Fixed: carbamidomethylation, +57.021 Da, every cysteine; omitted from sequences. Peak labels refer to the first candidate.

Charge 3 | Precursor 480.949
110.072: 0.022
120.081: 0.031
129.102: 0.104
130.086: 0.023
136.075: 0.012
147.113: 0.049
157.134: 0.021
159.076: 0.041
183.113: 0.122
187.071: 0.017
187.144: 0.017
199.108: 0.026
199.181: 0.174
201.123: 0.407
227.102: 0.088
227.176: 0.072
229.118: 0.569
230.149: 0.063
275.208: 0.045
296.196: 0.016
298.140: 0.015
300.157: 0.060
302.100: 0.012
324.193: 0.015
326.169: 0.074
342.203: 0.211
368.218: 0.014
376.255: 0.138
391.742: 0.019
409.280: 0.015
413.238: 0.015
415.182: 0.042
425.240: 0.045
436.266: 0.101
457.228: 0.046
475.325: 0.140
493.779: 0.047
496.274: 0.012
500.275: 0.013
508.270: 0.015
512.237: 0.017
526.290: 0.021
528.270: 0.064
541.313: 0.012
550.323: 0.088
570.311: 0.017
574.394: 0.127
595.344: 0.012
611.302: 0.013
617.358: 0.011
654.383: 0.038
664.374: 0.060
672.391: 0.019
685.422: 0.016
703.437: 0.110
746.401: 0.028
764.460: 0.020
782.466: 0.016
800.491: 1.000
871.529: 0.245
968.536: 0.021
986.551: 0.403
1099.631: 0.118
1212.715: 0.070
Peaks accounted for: 129.102 = y1-H2O, 130.086 = y1-NH3, 147.113 = y1, 159.076 = internal DA-CO, 187.071 = internal DA, 199.108 = internal PE-CO, 199.181 = internal LL-CO, 201.123 = a2, 227.102 = internal PE, 227.176 = internal LL, 229.118 = b2, 230.149 = internal TK, 275.208 = y2, 298.140 = internal APE, 300.157 = internal LDA, 324.193 = b3-H2O, 326.169 = internal PEV, 342.203 = b3, 376.255 = y3, 391.742 = y7-H2O²⁺, 413.238 = internal LLDA, 425.240 = internal PEVV, 436.266 = y8²⁺, 457.228 = internal DLLD, 475.325 = y4, 493.779 = y9²⁺, 526.290 = internal PEVVT, 541.313 = y10-H2O²⁺, 550.323 = y10²⁺, 570.311 = b5, 574.394 = y5, 654.383 = internal PEVVTK, 664.374 = y12²⁺, 685.422 = y6-H2O, 703.437 = y6, 800.491 = y7, 871.529 = y8, 968.536 = y9-H2O, 986.551 = y9, 1099.631 = y10, 1212.715 = y11
First choice: IDLLDAPEVVTKK
Confidence in the match: confident
Other contenders: -
Chemical formula: C65H113N15O21; Share of listed intensity explained: 90%; Organism: Sordaria macrospora; Observed mass: 1439.825 Da

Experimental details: Sample from Sordaria macrospora. Experimental condition: strain: R19027 (wild type); genotype: wild type; genome: PRJNA391581; material: mycelium; time: 7 days; medium: BMM liquid medium; method: trypsin digestion, pH 8. Digested with trypsin.